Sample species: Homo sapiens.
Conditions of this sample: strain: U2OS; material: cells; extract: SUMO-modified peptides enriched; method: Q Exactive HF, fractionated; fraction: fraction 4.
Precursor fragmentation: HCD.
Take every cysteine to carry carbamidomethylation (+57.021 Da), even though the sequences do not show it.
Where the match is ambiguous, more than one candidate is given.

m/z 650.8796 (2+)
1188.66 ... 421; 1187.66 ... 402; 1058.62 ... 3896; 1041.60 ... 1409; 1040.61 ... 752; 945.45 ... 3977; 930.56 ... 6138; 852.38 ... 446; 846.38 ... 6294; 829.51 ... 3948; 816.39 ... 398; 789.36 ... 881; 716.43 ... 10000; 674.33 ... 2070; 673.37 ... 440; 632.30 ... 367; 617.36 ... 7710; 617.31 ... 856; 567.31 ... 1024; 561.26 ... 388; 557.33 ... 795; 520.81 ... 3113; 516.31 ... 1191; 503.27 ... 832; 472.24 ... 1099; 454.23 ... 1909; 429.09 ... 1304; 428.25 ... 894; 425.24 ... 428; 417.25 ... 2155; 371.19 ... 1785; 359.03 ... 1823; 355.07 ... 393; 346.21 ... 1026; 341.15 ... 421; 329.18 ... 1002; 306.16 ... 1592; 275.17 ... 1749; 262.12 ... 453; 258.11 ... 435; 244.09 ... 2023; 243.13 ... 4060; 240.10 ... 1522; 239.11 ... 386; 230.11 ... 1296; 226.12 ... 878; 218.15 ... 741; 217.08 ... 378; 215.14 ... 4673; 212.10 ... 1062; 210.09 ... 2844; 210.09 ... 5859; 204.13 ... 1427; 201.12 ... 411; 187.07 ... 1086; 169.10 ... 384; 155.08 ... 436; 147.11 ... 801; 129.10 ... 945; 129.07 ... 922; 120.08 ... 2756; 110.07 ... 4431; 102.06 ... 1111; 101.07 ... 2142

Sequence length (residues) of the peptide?
Residue count: 13.

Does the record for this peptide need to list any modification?
None to report.

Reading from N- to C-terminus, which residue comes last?
Residue: lysine (K).

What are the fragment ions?
101.07  imm Q
102.06  imm E
129.07  AG internal
129.10  y1-H2O
147.11  y1
201.12  VT internal
204.13  y2
212.10  QT-H2O internal
215.14  a2
230.11  QT internal
240.10  EQ-H2O internal
243.13  b2
258.11  EQ internal
275.17  y3
329.18  y4-NH3
346.21  y4
371.19  b3
417.25  y5
454.23  b4-H2O
472.24  b4
516.31  y6
520.81  y11-H2O 2+
567.31  b5-H2O
617.36  y7
716.43  y8
829.51  y9
930.56  y10
1040.61  y11-H2O
1041.60  y11-NH3
1058.62  y11
1187.66  y12
1188.66  y12 isotope

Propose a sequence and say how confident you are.
IEQTLVTVAAAGK
Probability correct: 99%
Lower-ranked matches: none

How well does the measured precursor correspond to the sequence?
m/z (calc) = 650.8772; error = +3.7 ppm.

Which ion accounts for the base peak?
m/z 716.43 is identified as y8, representing the last 8 residues (VTVAAAGK), charge 1+.

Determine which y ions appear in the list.
y1, y2, y3, y4, y5, y6, y7, y8, y9, y10, y11 and y12.

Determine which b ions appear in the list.
b2, b3 and b4.